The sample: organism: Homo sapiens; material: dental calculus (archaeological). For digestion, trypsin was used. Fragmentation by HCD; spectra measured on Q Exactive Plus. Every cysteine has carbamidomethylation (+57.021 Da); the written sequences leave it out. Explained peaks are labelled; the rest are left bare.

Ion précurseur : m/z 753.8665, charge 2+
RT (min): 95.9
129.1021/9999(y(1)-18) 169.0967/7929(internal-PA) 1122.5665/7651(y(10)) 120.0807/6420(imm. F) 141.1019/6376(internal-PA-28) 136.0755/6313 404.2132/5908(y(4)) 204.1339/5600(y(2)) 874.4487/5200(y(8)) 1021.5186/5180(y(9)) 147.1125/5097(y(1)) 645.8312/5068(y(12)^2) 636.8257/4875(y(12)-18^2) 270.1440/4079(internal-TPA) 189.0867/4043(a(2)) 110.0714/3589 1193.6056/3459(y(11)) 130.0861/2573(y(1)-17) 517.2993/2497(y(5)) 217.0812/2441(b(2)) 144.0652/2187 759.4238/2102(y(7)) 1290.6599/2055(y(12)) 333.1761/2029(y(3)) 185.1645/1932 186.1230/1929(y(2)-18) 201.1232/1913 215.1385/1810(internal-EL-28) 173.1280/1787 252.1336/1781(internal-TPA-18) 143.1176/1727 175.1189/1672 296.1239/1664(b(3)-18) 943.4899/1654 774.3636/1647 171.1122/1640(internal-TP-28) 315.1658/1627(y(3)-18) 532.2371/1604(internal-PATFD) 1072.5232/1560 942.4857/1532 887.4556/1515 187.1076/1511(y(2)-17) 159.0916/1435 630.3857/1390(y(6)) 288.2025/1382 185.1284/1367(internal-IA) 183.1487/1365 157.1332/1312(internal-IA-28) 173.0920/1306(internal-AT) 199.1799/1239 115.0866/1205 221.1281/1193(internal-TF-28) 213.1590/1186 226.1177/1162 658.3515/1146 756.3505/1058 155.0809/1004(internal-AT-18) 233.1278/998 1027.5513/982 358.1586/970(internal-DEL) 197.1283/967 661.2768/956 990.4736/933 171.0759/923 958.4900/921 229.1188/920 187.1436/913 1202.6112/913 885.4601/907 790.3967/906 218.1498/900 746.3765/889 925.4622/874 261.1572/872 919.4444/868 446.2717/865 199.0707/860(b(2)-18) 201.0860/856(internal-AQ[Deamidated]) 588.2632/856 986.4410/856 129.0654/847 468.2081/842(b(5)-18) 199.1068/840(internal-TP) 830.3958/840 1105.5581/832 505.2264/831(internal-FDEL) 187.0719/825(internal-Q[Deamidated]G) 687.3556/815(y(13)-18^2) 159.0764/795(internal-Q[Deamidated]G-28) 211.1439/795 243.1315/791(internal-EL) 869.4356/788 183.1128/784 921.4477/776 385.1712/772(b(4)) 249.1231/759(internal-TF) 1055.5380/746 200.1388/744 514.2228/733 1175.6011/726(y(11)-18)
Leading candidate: DTPATFDELIAQ[Deamidated]GK, secure
Theoretical neutral mass: 1505.7250 Da; Intensity explained: 67%; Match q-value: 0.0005; Stretches of unproven order: D1-T2